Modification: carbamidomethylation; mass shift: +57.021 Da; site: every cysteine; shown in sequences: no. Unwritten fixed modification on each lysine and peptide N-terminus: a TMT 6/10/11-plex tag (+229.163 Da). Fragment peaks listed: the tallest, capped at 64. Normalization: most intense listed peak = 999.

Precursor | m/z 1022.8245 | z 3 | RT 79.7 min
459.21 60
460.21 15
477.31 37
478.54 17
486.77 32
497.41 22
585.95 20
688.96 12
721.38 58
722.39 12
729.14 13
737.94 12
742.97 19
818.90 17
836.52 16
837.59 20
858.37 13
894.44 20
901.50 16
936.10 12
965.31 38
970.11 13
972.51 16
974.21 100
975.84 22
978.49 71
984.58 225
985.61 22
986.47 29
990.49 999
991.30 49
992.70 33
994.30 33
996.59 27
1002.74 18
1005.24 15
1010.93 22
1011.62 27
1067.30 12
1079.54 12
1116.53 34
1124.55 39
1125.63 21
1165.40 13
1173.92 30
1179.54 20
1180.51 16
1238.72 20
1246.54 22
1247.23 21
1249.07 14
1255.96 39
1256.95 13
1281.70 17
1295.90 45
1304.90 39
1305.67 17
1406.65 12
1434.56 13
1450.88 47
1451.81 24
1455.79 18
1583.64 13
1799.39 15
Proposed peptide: NDGVKES(ph)SESTNTTIEDEDTK
Posterior probability: 0.40
Other contenders: NDGVKESSESTNT(ph)TIEDEDTK (0.20); NDGVKESS(ph)ESTNTTIEDEDTK (0.15); NDGVKESSES(ph)TNTTIEDEDTK (0.05); none of these (0.20)
Precursor neutral mass: 3065.452 Da
Interpreted peaks (first sequence): 459.21 -> b(2)+; 460.21 -> b(2)+ isotope; 477.31 -> y(2)+; 486.77 -> b(5)++; 585.95 -> b(7)-H3PO4++; 721.38 -> y(4)+; 722.39 -> y(4)+ isotope; 965.31 -> y(6)+; 974.21 -> y(15)-H2O++; 990.49 -> prec-H3PO4+++; 1124.55 -> b(17)-H3PO4++; 1173.92 -> b(17)++; 1246.54 -> b(19)-H3PO4++; 1255.96 -> y(19)-H3PO4++; 1304.90 -> y(19)++

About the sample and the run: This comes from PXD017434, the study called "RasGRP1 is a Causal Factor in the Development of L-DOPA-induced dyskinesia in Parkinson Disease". The biological material was derived from Mus musculus. Recorded for this sample: material: striatum; treatment: L-DOPA; extract: phosphopeptide enrichment (Fe-NTA). The enzyme used for digestion was trypsin. Data were collected with CID fragmentation on Orbitrap Fusion. Fragments were measured at unit resolution, so match them within 0.5 m/z.